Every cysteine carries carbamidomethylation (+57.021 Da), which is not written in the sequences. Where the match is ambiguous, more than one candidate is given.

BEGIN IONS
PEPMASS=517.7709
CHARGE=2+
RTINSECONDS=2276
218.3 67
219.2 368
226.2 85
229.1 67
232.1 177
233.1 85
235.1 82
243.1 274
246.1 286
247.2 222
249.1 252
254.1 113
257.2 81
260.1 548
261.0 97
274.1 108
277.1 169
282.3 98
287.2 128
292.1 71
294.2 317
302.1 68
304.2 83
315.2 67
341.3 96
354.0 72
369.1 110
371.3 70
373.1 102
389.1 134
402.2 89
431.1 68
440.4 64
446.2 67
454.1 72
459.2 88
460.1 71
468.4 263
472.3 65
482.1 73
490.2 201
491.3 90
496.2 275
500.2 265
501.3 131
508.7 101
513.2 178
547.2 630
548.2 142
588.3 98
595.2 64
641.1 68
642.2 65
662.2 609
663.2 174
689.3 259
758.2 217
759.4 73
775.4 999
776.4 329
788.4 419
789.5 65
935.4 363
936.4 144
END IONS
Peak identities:
* 294.2 = y2 +FK
* 490.2 = y4 +PV
* 547.2 = y5 +G
* 274.1 = y5 2+
* 662.2 = y6 +D
* 775.4 = y7 +L
* 935.4 = y8 +C
* 468.4 = y8 2+
* 260.1 = b2 +VC
* 373.1 = b3 +L
* 642.2 = b6 +DGP
* 472.3 = y4-H2O
* 232.1 = a2
* 508.7 = precursor-H2O 2+
* 491.3 = y4 M+1
* 548.2 = y5 M+1
* 663.2 = y6 M+1
* 776.4 = y7 M+1
* 936.4 = y8 M+1
Suggested sequence: VCLDGPVFK - 0.99
Calculated monoisotopic mass: 1033.5267 Da
Precursor mass error: +0.6 ppm
Backbone bonds with an ion: 7 of 8
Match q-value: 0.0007
From protein: Dihydroorotate dehydrogenase B (NAD(+)), electron transfer subunit (pyrK, P25983)
Position in protein: 242-250
Organism: Bacillus subtilis
Order not shown by the fragments: F8-K9

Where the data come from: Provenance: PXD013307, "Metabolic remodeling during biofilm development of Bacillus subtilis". The biological material was derived from Bacillus subtilis subsp. subtilis NCIB 3610 = ATCC 6051 = DSM 10. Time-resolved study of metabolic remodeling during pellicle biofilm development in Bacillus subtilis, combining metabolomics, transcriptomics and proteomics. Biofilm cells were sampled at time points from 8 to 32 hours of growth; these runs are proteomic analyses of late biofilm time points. Sample details: strain: NCIB 3610; material: pellicle biofilm cells; time: 32 h. Proteolysis: trypsin. Fragment ions were generated by HCD. Fragment m/z values are accurate only to about 0.5.